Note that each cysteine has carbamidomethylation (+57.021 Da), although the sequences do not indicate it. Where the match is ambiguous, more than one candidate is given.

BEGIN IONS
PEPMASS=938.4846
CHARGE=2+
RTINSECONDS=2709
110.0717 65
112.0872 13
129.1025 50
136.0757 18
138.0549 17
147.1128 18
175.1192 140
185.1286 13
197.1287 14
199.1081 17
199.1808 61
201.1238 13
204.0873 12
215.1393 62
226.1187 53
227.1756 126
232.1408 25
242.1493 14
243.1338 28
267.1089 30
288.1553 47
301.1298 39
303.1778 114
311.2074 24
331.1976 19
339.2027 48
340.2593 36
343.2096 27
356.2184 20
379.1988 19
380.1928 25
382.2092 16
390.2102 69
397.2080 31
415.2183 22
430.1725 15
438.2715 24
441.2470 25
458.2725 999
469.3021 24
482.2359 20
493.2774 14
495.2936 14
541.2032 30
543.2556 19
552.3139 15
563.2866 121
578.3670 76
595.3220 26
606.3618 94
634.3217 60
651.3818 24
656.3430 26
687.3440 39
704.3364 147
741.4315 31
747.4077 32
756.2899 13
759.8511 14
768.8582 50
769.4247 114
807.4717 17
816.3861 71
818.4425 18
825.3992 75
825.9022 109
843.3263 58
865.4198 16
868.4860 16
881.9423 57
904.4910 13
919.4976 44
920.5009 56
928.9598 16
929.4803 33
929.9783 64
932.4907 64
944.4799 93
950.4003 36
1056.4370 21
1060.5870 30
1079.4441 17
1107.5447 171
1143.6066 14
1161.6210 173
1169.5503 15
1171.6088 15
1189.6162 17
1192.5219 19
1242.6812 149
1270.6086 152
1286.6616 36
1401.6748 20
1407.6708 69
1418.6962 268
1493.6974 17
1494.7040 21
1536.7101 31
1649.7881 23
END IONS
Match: ILLEHYYKENDPSVR 99%
Mods: none
Intensity explained: 68%
Bonds covered: 11 of 14
Protein match: Integrator complex subunit 4 (INTS4, Q96HW7)
Protein positions: 75-89
Protein's organism: Homo sapiens
Neutral mass: 1874.955 Da
Order not fixed by the main ion series: N10-D11, P12-V14
Identified fragments:
110.07 imm(H)
112.09 imm(R-NH3)
136.08 imm(Y)
175.12 y1
199.18 a2
215.14 internal LE-CO
227.18 b2
243.13 internal LE
267.11 internal EH
301.13 internal HY
340.26 b3
343.21 y3-H2O
356.22 internal LLE
380.19 internal LEH
430.17 internal EHY
441.25 y4-NH3
458.27 y4
469.30 b4
493.28 internal LLEH
543.26 internal LEHY
578.37 a5
595.32 b9 2+
606.36 b5
687.34 y6
704.34 y11 2+
741.43 a6
759.85 y12-H2O 2+
768.86 y12 2+
769.42 b6
816.39 y7
825.40 y13 2+
825.90 y13 2+ isotope
881.94 y14 2+
904.49 a7
929.48 prec-H2O 2+
929.98 prec-NH3 2+
932.49 b7
944.48 y8
1060.59 b8
1107.54 y9
1171.61 b9-H2O
1189.62 b9
1270.61 y10
1401.67 b11-NH3
1407.67 y11
1418.70 b11
1536.71 y12
1649.79 y13

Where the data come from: Sample source (organism): Homo sapiens. Sample conditions: material: bladder tissue; method: LC-MS/MS, Q Exactive HF. Proteins were digested with trypsin. Fragmentation: HCD.